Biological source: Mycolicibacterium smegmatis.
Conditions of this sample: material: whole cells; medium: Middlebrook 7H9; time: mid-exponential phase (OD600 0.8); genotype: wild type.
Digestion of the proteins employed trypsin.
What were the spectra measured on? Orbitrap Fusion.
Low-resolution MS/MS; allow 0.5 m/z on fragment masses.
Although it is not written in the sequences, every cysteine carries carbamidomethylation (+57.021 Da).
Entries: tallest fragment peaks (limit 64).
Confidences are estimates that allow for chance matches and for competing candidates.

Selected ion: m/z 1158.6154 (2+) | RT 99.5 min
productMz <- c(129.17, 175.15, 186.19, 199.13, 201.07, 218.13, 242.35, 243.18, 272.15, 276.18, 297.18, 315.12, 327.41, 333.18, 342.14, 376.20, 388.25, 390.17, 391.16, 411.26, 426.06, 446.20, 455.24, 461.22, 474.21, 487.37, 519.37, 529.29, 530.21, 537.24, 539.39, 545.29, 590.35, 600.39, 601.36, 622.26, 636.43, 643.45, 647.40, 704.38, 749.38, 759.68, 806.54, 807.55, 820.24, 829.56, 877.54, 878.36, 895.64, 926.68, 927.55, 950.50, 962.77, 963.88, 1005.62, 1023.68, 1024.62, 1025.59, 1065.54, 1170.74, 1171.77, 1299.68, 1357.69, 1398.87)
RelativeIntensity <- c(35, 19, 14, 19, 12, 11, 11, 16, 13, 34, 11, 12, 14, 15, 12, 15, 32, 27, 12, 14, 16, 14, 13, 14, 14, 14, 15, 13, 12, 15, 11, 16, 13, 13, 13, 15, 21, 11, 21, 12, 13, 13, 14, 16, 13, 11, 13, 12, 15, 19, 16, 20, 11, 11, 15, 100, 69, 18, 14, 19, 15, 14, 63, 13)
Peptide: FQNAESAGIVEFPPAGTLVGIAK (0.99)
Chemical formula: C106H166N26O32 | Calculated mass: 2315.2161 Da | Precursor error: +0.0 ppm | Bond coverage: 14 of 22 | Organism: Mycolicibacterium smegmatis | Observed mass: 2315.216 Da
Interpreted peaks:
- y2, 218.13
- y4, 388.25
- y5, 487.37
- y6, 600.39
- y9, 829.56
- y10, 926.68
- y11, 1023.68
- y12, 1170.74
- y13, 1299.68
- y14, 1398.87
- b2, 276.18
- b3, 390.17
- b4, 461.22
- b5, 590.35
- y1-H2O, 129.17
- y11-H2O, 1005.62
- y11 iso1, 1024.62
- y12 iso1, 1171.77